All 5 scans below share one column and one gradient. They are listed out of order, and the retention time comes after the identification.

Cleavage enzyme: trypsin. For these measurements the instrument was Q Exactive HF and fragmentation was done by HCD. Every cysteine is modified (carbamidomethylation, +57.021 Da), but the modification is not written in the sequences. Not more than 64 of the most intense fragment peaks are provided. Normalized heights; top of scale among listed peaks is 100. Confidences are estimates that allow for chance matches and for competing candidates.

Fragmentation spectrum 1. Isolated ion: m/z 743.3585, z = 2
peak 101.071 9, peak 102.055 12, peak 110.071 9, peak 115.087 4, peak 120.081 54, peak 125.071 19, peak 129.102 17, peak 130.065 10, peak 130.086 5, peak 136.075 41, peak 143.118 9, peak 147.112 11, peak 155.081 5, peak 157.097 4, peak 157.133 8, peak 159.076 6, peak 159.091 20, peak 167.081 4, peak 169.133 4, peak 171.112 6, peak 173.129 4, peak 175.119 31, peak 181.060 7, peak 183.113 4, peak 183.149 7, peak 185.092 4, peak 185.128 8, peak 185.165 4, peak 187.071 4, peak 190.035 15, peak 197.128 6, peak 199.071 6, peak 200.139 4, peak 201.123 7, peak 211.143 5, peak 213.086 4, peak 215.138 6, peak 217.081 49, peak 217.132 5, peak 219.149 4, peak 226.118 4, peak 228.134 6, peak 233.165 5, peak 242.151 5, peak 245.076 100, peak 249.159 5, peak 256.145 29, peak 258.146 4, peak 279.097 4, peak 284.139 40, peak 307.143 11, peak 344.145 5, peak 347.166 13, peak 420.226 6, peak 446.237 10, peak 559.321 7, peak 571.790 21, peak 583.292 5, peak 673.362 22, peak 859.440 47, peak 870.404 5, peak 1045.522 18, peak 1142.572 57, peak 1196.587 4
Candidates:
1. DEVPWWNLVGDR - 99%
Peak labels: {"E immonium": 102.055, "internal VG-CO": 129.102, "internal VG": 157.097, "W immonium": 159.091, "internal VP-CO": 169.133, "y1": 175.119, "internal VP": 197.128, "internal NL-CO": 200.139, "a2": 217.081, "internal NL": 228.134, "b2": 245.076, "internal PW-CO": 256.145, "internal PW": 284.139, "b3": 344.145, "y3": 347.166, "y4": 446.237, "y5": 559.321, "y9²⁺": 571.790, "y6": 673.362, "y7": 859.440, "y8": 1045.522, "y9": 1142.572}
Eluted at 25.2 min

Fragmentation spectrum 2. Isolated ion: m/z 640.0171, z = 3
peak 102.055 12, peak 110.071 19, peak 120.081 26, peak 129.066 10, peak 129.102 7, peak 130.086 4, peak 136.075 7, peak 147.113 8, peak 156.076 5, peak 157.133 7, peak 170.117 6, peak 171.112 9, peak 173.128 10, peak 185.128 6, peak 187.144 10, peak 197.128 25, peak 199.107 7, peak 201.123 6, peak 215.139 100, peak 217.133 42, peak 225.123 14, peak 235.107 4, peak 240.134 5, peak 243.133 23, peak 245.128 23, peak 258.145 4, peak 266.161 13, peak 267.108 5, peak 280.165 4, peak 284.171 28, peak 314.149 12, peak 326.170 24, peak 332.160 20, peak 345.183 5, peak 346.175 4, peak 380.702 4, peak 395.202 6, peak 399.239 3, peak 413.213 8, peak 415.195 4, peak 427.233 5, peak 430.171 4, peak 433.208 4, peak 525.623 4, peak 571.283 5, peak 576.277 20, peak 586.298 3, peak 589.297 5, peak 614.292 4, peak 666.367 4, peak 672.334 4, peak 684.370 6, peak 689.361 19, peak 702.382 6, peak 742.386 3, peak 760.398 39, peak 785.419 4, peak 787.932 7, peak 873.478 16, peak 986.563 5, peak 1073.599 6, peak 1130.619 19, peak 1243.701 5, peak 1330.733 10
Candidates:
1. EITPFSLGSLIALYEHK - 99%
Peak labels: {"a1": 102.055, "H immonium": 110.071, "F immonium": 120.081, "y1-H2O": 129.102, "y1-NH3": 130.086, "Y immonium": 136.075, "y1": 147.113, "internal IA-CO": 157.133, "internal LG": 171.112, "internal SL-CO": 173.128, "internal IA": 185.128, "internal TP": 199.107, "internal SL": 201.123, "a2": 215.139, "internal PF-CO": 217.133, "b2-H2O": 225.123, "internal FS": 235.107, "internal SLG-H2O": 240.134, "b2": 243.133, "internal PF": 245.128, "internal SLG": 258.145, "y2-H2O": 266.161, "internal EH": 267.108, "y2": 284.171, "internal PFS-H2O": 314.149, "b3-H2O": 326.170, "internal PFS": 332.160, "y5²⁺": 345.183, "internal TPF": 346.175, "y6²⁺": 380.702, "y3-H2O": 395.202, "y3": 413.213, "internal YEH": 430.171, "internal TPFS": 433.208, "y14³⁺": 525.623, "y4": 576.277, "internal PFSLGS": 589.297, "y5-NH3": 672.334, "y5": 689.361, "y6-H2O": 742.386, "y6": 760.398, "y14²⁺": 787.932, "y7": 873.478, "y8": 986.563, "y9": 1073.599, "y10": 1130.619, "y11": 1243.701, "y12": 1330.733}
Eluted at 27.4 min

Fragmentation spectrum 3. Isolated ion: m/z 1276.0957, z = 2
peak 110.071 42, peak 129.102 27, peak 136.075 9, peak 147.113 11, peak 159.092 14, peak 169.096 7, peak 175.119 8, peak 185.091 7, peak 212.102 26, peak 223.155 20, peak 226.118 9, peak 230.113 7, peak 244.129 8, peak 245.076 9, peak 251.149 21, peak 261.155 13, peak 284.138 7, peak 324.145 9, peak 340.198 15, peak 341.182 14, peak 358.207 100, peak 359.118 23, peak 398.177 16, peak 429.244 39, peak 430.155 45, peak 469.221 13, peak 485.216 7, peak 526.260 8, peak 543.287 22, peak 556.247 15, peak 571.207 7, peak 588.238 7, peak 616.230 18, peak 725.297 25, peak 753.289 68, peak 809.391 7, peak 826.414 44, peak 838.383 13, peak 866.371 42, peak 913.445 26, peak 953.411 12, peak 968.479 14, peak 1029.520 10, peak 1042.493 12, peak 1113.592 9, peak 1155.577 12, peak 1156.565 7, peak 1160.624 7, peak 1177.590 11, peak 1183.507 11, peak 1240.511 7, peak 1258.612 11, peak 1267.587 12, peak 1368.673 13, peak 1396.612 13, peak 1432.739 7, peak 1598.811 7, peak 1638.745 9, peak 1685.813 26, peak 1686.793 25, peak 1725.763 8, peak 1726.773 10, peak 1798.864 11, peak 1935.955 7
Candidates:
1. DENAWHISTEGGVLESPWNAPNK - 99%
Peak labels: {"H immonium": 110.071, "y1-H2O": 129.102, "y1": 147.113, "W immonium": 159.092, "internal AP": 169.096, "internal SP": 185.091, "internal PN": 212.102, "internal HI-CO": 223.155, "y2-NH3": 244.129, "b2": 245.076, "internal HI": 251.149, "y2": 261.155, "internal PW": 284.138, "internal WH": 324.145, "y3-H2O": 340.198, "y3-NH3": 341.182, "y3": 358.207, "b3": 359.118, "y4": 429.244, "b4": 430.155, "internal PWNA": 469.221, "internal SPWN": 485.216, "y5-NH3": 526.260, "y5": 543.287, "a5": 588.238, "b5": 616.230, "a6": 725.297, "b6": 753.289, "y7-NH3": 809.391, "y7": 826.414, "a7": 838.383, "b7": 866.371, "y8": 913.445, "b8": 953.411, "y18²⁺": 968.479, "y9": 1042.493, "y10": 1155.577, "b10": 1183.507, "b11": 1240.511, "precursor-NH3²⁺": 1267.587, "y13": 1368.673, "b13": 1396.612, "b15": 1638.745, "y16": 1685.813, "b16": 1725.763, "b16 iso1": 1726.773, "y18": 1935.955}
Eluted at 21.0 min

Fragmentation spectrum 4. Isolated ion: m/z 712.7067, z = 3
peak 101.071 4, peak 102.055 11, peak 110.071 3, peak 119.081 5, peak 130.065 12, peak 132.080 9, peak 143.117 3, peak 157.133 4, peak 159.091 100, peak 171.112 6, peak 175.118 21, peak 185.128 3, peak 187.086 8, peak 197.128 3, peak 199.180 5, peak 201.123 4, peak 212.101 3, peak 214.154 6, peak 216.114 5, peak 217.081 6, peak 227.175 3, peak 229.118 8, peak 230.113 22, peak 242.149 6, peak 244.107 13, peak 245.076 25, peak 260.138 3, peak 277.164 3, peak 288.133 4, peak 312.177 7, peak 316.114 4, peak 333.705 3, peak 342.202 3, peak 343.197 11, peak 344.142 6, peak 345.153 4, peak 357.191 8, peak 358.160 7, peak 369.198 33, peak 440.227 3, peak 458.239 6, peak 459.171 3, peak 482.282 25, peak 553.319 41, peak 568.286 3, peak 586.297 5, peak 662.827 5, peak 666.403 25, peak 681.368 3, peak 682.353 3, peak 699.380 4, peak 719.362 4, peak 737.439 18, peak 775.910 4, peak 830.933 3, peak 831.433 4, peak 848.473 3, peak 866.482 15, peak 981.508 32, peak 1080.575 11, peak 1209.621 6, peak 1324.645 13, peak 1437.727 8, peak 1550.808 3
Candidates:
1. LGWTQLLDEVDEALALGHR - 99%
Peak labels: {"Q immonium": 101.071, "E immonium": 102.055, "H immonium": 110.071, "a2": 143.117, "internal AL-CO": 157.133, "W immonium": 159.091, "b2": 171.112, "y1": 175.118, "internal AL": 185.128, "internal LL-CO": 199.180, "internal LD-CO": 201.123, "internal TQ-H2O": 212.101, "internal QL-CO": 214.154, "internal GW-CO": 216.114, "internal DE-CO": 217.081, "internal LL": 227.175, "internal LD": 229.118, "internal TQ": 230.113, "internal QL": 242.149, "internal GW": 244.107, "internal DE": 245.076, "internal WT-CO": 260.138, "y5²⁺": 277.164, "internal WT": 288.133, "y2": 312.177, "internal DEA": 316.114, "y6²⁺": 333.705, "internal LLD": 342.202, "internal TQL": 343.197, "internal DEV": 344.142, "internal GWT": 345.153, "b3": 357.191, "internal LDE": 358.160, "y3": 369.198, "b4-H2O": 440.227, "b4": 458.239, "internal DEVD": 459.171, "y4": 482.282, "y5": 553.319, "b5-H2O": 568.286, "b5": 586.297, "y12²⁺": 662.827, "y6": 666.403, "b6-H2O": 681.368, "b6-NH3": 682.353, "b6": 699.380, "y13²⁺": 719.362, "y7": 737.439, "y14²⁺": 775.910, "y15-H2O²⁺": 830.933, "y15-NH3²⁺": 831.433, "y8-H2O": 848.473, "y8": 866.482, "y9": 981.508, "y10": 1080.575, "y11": 1209.621, "y12": 1324.645, "y13": 1437.727, "y14": 1550.808}
Eluted at 28.5 min

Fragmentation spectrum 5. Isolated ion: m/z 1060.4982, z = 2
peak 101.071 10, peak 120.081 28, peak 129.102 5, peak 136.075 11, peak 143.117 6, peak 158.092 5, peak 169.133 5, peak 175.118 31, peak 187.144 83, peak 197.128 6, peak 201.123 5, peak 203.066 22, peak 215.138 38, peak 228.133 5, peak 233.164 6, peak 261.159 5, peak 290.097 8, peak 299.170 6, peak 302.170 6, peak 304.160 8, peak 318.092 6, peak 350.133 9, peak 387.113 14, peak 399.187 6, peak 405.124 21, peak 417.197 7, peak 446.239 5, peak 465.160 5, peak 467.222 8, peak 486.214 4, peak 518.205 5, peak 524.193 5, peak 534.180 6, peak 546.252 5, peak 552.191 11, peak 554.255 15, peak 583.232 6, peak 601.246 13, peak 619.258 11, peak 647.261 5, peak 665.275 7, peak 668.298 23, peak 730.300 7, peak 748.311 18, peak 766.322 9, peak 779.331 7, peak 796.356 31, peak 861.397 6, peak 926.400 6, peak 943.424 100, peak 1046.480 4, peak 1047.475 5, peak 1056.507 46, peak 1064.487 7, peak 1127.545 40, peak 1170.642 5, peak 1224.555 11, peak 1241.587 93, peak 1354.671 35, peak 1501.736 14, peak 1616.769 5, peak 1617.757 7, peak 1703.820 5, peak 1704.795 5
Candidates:
1. TLSDSDFINAIFQNSYER - 99%
Peak labels: {"Q immonium": 101.071, "F immonium": 120.081, "Y immonium": 136.075, "y1-NH3": 158.092, "y1": 175.118, "a2": 187.144, "b2-H2O": 197.128, "internal LS": 201.123, "internal SD": 203.066, "b2": 215.138, "internal IN": 228.133, "internal FI-CO": 233.164, "internal FI": 261.159, "internal SDS": 290.097, "internal INA": 299.170, "b3": 302.170, "y2": 304.160, "internal DSD": 318.092, "internal SDF": 350.133, "b4-H2O": 399.187, "internal SDSD": 405.124, "b4": 417.197, "internal FINA": 446.239, "internal DSDF": 465.160, "y3": 467.222, "b5-H2O": 486.214, "y4": 554.255, "b6-H2O": 601.246, "b6": 619.258, "y5": 668.298, "b7-H2O": 748.311, "b7": 766.322, "y6-NH3": 779.331, "y6": 796.356, "b8-H2O": 861.397, "y7-NH3": 926.400, "y7": 943.424, "b10-H2O": 1046.480, "b10-H2O iso1": 1047.475, "y8": 1056.507, "b10": 1064.487, "y9": 1127.545, "y10-NH3": 1224.555, "y10": 1241.587, "y11": 1354.671, "y12": 1501.736, "y13": 1616.769}
Eluted at 26.4 min